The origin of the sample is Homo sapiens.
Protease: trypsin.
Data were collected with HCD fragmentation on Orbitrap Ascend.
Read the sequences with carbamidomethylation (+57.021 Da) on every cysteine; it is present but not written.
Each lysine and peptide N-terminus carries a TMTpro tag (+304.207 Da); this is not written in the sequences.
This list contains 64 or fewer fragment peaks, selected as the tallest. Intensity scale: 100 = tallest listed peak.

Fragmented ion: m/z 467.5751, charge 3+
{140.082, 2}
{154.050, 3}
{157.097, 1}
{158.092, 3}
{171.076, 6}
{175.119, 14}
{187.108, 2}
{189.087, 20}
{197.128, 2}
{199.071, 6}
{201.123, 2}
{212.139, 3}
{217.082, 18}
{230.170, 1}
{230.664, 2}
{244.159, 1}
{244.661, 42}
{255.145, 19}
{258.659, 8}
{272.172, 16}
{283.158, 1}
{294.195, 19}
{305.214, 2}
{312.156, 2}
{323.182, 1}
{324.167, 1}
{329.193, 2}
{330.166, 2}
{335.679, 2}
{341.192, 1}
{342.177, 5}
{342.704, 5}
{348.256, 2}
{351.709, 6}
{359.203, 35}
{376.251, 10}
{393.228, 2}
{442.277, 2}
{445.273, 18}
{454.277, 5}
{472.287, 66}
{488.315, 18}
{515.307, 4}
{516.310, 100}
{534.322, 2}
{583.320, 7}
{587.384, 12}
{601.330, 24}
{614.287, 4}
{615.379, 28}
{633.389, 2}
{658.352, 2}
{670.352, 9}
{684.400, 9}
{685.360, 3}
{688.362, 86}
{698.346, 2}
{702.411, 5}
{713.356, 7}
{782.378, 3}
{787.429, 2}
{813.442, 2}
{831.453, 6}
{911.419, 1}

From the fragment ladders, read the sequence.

The 3+ precursor ion, m/z 467.5751, has neutral mass 1399.703 Da.

Start at 19.018 (water plus a proton) and follow the y series from the C-terminus:
y1 175.119: +156.101 = R
y2 272.172: +97.053 = P
y3 359.203: +87.031 = S
y4 472.287: +113.084 = L/I
y5 601.330: +129.043 = E
y6 688.362: +87.032 = S
y7 787.429: +99.067 = V
Intact peptide (MH+) less the final y ion: 613.28 = a gap, left open

With a proton (1.007) as the starting point, the b ladder from the N-terminus reads:
b1 376.251: +375.244 = A with the terminal +304.21
b? 614.287: +238.036 = a gap, left open
b? 713.356: +99.069 = V

Sequence with mass gaps: A(238.036 Da)VSELSPR. Leu and Ile weigh the same, so both are written L.

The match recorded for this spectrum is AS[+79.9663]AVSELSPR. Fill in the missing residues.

238.036 = S[+79.9663]A (calculated 238.035)
The whole peptide comes to 1399.703 Da, against 1399.703 measured.

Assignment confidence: 99%
Peak assignments: 516.31 b3-98, 688.36 y6, 472.29 y4, 359.20 y3, 615.38 b4-98, 601.33 y5, 189.09 internal-SE-28, 255.15 y2-17, 217.08 internal-SE, 445.27 b2-98, 272.17 y2, 175.12 y1, 376.25 b1, 670.35 y6-18, 713.36 b4, 583.32 y5-18, 831.45 b6-98, 199.07 internal-SE-18, 454.28 y4-18, 342.18 y3-17, 702.41 b5-98, 614.29 b3, 685.36 a4, 782.38 b5-18, 158.09 y1-17, 335.68 y6-18^2+, 305.21 tag ion, 330.17 internal-SEL, 201.12 internal-LS, 348.26 a1, 187.11 internal-VS, 312.16 internal-SEL-18, 787.43 y7, 911.42 b6-18, 341.19 y3-18